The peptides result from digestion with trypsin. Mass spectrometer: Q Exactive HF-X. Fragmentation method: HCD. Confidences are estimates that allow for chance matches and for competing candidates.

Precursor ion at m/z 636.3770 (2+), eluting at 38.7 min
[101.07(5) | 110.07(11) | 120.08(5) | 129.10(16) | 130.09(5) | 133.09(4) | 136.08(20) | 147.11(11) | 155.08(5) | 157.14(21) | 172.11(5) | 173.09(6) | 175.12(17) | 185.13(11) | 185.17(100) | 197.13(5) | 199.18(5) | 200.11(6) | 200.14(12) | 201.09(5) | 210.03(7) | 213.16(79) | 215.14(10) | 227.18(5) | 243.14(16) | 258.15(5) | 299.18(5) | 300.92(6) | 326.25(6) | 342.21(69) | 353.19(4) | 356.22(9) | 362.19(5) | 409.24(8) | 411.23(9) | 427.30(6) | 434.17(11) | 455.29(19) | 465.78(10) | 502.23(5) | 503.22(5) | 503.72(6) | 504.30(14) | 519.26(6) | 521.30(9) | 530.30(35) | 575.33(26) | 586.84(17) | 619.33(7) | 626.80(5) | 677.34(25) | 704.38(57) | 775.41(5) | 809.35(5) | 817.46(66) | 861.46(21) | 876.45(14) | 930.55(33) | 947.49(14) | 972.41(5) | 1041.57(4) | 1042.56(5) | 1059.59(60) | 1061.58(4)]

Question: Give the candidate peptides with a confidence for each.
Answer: VIEIIEASNKR (prob. 99%)

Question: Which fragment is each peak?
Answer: 185.17 = a2, 213.16 = b2, 342.21 = b3, 817.46 = y7, 1059.59 = y9, 704.38 = y6, 530.30 = y9^2, 930.55 = y8, 575.33 = y5, 455.29 = b4, 586.84 = y10^2, 175.12 = y1, 243.14 = IE internal, 504.30 = y4, 215.14 = IE-CO internal, 465.78 = y8^2, 356.22 = IEI internal, 521.30 = y9-H2O^2, 409.24 = y7^2, 173.09 = EA-CO internal, 427.30 = a4, 201.09 = EA internal, 227.18 = II internal, 199.18 = II-CO internal, 1042.56 = y9-NH3

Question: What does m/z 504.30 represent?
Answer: mz=504.30; ion=y4; description=the last 4 residues (SNKR), charge 1+

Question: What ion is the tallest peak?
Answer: The ion at m/z 185.17 is a2, corresponding to the first 2 residues (VI), charge 1+, minus CO.